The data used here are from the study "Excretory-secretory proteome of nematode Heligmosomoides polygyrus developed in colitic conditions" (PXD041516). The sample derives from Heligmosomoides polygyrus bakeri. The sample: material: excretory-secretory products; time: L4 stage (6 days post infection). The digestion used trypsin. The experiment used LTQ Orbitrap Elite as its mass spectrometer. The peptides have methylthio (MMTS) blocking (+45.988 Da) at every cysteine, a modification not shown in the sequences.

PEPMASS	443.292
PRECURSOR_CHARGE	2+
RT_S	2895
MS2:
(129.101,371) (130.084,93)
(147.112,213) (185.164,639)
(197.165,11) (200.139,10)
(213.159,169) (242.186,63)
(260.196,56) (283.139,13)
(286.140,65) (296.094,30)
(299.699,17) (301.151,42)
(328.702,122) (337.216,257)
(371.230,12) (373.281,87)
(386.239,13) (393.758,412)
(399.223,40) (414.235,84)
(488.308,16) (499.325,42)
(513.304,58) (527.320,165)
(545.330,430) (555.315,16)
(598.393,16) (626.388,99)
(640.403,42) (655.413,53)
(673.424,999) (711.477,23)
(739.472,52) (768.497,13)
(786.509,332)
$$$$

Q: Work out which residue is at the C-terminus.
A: K (lysine).

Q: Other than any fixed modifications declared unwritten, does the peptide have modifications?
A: None.

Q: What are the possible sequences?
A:
1. VLKGDLLK | 99%

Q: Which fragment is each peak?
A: 673.424 = y6, 185.164 = a2, 545.330 = y5, 393.758 = y7^2+, 129.101 = y1-H2O, 786.509 = y7, 337.216 = y6^2+, 147.112 = y1, 213.159 = b2, 527.320 = y5-H2O, 328.702 = y6-NH3^2+, 626.388 = b6, 130.084 = y1-NH3, 373.281 = y3, 414.235 = int. LKGD, 286.140 = int. GDL, 242.186 = y2-H2O, 513.304 = b5, 260.196 = y2, 655.413 = y6-H2O, 739.472 = b7, 301.151 = int. KGD, 399.223 = int. GDLL, 711.477 = a7, 598.393 = a6, 488.308 = y4, 768.497 = y7-H2O

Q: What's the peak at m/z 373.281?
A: m/z 373.281 is y3: the last 3 residues (LLK), charge 1+.

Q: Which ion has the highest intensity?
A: It is y6 at m/z 673.424: the last 6 residues (KGDLLK), charge 1+.

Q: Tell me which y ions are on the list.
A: y1, y2, y3, y4, y5, y6 and y7.